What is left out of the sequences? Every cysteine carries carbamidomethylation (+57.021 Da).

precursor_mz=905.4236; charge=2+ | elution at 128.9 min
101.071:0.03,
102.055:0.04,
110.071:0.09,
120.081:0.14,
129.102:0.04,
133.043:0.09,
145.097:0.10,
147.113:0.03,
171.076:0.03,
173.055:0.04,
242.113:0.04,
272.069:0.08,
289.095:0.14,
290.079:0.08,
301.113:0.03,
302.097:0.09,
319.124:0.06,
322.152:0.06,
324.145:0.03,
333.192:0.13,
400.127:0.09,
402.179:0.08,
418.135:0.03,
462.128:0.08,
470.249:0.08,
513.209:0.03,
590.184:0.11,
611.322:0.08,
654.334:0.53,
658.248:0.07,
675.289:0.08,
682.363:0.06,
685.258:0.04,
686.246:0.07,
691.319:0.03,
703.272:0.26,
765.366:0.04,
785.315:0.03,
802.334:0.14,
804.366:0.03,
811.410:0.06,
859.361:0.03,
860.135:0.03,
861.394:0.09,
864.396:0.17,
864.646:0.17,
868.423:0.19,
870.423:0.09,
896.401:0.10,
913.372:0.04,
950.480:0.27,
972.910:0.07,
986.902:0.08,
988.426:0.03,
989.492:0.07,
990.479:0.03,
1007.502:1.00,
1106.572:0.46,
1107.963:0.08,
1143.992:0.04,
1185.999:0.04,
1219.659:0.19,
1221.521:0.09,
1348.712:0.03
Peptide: GDECQLVGPAQPSHWK via the M+1 peak, fairly confident
Modified residues: only the fixed ones | Elemental formula: C78H117N23O25S | Calculated mass: 1807.8312 Da | Matched intensity: 69% | Bonds covered: 11 of 15
Interpreted peaks:
1007.502,y9
654.334,y5
1106.572,y10
950.480,y8
703.272,b6
1219.659,y11
289.095,internal-CQ
802.334,b7
333.192,y2
590.184,b5
896.401,prec-NH3++
400.127,internal-ECQ-H2O
110.071,Imm-H
133.043,Imm-C(cam)
302.097,b3
272.069,internal-EC-H2O
470.249,y3
402.179,internal-CQL
462.128,b4
290.079,internal-EC
989.492,y9-H2O
686.246,b6-NH3
322.152,internal-PSH
765.366,y6-NH3
102.055,Imm-E
173.055,b2
129.102,y1-H2O
685.258,b6-H2O
418.135,internal-ECQ
101.071,Imm-Q
785.315,b7-NH3
324.145,internal-HW
859.361,b8
990.479,y9-NH3
147.113,y1

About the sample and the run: Source organism: Homo sapiens. Sample details: fraction: 01. The proteins underwent trypsin digestion. How were the ions fragmented? By HCD.